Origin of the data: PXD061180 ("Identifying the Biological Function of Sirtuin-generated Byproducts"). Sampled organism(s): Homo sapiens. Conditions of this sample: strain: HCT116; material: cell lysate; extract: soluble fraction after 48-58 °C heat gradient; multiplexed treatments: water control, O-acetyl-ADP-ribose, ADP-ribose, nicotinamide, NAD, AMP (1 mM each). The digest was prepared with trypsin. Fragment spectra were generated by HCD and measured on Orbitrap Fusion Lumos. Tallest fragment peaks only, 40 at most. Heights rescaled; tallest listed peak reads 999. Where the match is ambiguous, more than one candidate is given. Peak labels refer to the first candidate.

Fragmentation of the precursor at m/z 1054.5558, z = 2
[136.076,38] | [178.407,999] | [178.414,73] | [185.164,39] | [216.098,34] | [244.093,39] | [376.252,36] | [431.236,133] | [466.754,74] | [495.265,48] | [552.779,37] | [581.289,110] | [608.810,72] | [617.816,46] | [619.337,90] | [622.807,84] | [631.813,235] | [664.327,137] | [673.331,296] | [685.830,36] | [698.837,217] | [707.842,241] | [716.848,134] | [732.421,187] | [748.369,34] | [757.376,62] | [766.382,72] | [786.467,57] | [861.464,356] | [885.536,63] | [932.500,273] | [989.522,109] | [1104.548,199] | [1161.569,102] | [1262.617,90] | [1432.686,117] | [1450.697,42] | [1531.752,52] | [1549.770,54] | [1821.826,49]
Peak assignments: 376.252 b1+, 619.337 b3+, 732.421 b4+, 861.464 b5+, 932.500 b6+, 989.522 b7+, 1104.548 b8+, 1161.569 b9+, 1262.617 b10+, 1450.697 b12+, 1549.770 b13+, 216.098 y3-H2O+, 1432.686 b12-H2O+, 1531.752 b13-H2O+, 244.093 int(AGD)
Suggested sequence: [TMTpro]-AQDIEAGDGTTSVVIIAGS (99%)
Chemical formula: C83[13C]7H151N21[15N]2O34; Error: +0.1 ppm; Intensity explained: 34%; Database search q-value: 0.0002; Protein match: T-complex protein 1 subunit delta (CCT4, P50991); Protein positions: 97-115; Protein's organism: Homo sapiens; Peptide ends: one end was not made by the enzyme